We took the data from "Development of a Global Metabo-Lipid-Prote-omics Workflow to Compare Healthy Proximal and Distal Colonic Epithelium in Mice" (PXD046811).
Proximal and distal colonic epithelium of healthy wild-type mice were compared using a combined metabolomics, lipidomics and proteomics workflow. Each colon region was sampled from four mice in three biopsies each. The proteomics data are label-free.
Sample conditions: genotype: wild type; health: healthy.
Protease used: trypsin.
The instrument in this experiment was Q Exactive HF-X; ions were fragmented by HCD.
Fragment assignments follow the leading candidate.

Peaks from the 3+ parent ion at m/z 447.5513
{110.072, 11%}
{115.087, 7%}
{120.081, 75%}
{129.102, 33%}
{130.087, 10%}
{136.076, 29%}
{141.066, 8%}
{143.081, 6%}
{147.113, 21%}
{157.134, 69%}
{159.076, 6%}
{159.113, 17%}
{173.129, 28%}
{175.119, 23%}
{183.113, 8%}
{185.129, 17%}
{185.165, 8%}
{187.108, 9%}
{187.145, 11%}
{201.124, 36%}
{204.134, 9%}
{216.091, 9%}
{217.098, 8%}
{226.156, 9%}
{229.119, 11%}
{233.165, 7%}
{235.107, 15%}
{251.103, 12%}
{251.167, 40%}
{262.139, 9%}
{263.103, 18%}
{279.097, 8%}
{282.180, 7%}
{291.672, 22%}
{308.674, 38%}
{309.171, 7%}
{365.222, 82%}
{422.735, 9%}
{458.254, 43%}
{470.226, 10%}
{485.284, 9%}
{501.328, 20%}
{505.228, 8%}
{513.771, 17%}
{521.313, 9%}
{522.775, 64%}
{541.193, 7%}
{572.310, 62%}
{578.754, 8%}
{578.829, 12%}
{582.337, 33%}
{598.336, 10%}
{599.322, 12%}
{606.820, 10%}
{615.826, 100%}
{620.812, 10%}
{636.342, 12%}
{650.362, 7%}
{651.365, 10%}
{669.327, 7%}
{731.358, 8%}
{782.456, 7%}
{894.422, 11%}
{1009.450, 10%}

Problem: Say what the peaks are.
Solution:
- 120.081: F immonium
- 129.102: y1-H2O
- 130.087: y1-NH3
- 136.076: Y immonium
- 147.113: y1
- 157.134: a2
- 185.129: b2
- 262.139: y2
- 470.226: internal-DPKE
- 505.228: y8^2
- 541.193: internal-FDYD
- 731.358: y6
- 894.422: y7
- 1009.450: y8

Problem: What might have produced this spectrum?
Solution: ALFDYDPKEDK (prob. 99%)